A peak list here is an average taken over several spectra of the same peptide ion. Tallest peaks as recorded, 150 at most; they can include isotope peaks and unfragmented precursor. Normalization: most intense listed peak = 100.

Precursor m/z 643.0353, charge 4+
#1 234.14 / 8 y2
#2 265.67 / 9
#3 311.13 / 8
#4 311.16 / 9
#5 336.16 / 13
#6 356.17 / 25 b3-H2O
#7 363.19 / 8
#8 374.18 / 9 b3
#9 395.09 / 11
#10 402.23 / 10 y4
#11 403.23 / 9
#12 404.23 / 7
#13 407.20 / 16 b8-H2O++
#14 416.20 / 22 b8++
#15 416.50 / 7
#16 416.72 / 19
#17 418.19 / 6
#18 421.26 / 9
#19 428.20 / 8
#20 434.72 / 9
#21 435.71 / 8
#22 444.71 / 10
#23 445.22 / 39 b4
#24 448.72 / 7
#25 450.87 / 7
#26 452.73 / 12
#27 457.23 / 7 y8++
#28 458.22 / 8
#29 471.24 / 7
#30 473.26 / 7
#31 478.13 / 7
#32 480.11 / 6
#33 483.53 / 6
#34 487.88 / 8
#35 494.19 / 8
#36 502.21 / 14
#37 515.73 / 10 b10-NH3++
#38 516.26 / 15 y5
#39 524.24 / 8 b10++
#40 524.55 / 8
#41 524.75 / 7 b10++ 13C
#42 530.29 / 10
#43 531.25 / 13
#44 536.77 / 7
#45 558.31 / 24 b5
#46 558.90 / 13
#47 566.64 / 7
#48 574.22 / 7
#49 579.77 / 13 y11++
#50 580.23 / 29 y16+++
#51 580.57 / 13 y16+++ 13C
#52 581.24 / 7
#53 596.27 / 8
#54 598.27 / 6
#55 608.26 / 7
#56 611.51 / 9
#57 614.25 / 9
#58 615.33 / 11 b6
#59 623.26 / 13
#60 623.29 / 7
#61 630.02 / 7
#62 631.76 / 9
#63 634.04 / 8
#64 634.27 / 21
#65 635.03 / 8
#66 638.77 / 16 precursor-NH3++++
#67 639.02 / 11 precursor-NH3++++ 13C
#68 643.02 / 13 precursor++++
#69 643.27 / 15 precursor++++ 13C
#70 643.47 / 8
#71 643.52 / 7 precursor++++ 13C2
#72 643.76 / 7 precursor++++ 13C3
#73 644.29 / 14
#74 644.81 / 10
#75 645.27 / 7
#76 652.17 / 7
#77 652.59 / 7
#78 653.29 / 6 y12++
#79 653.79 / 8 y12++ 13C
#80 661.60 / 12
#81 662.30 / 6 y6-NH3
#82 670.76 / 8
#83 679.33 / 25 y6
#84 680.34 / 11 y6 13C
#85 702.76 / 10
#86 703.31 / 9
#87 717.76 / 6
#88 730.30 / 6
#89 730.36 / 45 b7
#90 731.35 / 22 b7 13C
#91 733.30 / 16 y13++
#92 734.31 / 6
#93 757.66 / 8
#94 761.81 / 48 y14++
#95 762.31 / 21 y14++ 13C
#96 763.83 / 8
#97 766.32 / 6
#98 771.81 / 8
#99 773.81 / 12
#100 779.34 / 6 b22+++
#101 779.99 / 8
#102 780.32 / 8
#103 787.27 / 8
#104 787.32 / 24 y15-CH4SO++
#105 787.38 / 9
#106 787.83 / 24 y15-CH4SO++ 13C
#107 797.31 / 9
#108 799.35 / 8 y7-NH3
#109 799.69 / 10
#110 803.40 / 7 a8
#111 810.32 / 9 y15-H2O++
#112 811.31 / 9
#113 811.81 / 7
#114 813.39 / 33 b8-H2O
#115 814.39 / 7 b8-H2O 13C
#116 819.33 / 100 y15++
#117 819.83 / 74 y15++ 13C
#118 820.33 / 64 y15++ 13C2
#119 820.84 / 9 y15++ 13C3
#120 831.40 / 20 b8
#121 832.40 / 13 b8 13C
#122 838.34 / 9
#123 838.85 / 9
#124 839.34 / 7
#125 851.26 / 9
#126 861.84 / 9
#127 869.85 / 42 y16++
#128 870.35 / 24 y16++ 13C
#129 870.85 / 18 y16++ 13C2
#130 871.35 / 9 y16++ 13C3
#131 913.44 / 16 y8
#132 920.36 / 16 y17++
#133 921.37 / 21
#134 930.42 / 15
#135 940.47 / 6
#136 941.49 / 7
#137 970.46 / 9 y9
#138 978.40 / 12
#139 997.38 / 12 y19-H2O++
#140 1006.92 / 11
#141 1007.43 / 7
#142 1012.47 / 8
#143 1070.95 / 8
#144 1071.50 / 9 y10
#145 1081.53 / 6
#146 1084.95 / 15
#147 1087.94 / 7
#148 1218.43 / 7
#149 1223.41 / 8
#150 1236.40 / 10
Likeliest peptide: HVHALGDTTN[Deamidated]GC[Carbamidomethyl]M[Oxidation]STGPHYNPASK
Probability: 99%
Intensity explained: 57% | Residues whose order the peaks leave open: H1-H3, P17-H18, P21-A22, S23-K24

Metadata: The sample material stems from Zea mays. Fragmented by CID.